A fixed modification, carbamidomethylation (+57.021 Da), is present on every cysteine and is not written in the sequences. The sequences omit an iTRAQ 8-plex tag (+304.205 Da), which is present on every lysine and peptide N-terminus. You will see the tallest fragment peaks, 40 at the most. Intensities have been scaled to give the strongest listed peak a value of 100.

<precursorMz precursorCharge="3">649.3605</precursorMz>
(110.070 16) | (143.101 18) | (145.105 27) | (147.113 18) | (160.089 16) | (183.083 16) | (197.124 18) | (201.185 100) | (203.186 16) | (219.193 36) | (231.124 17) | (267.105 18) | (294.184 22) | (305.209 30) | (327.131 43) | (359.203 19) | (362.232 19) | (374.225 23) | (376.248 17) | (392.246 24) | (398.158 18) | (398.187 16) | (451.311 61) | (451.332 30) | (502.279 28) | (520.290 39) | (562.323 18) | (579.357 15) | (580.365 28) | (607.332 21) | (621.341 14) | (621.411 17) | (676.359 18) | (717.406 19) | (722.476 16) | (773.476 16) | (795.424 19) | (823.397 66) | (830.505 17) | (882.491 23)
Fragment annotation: y1 +K at 451.311, y2 +E at 580.365, y3 +H at 717.406, y4 +I at 830.505, b1 +S at 392.246, b3 +QS at 607.332, b5 +SE at 823.397, b4-H2O at 676.359, imm(H) at 110.070, tag ion at 305.209
Sequences that fit:
1) SQSSEPPVIHEK - 99%
PTMs: only the fixed ones | Formula: C71[13C]14H140N22[15N]2O27 | Calculated monoisotopic mass: 1945.0730 Da | Mass error: -6.8 ppm | Explained intensity: 30% | Backbone bonds with an ion: 7 of 11 | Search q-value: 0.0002 | Species: Rattus norvegicus

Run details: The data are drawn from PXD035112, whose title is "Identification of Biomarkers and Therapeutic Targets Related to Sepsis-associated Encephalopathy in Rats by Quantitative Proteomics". Organism(s): Rattus norvegicus. The sample: strain: Sprague-Dawley; material: whole brain tissue; time: 24 h after surgery; mixed groups: cecal ligation and puncture sepsis and sham surgery. The digesting enzyme was trypsin. The instrument in this experiment was TripleTOF 5600.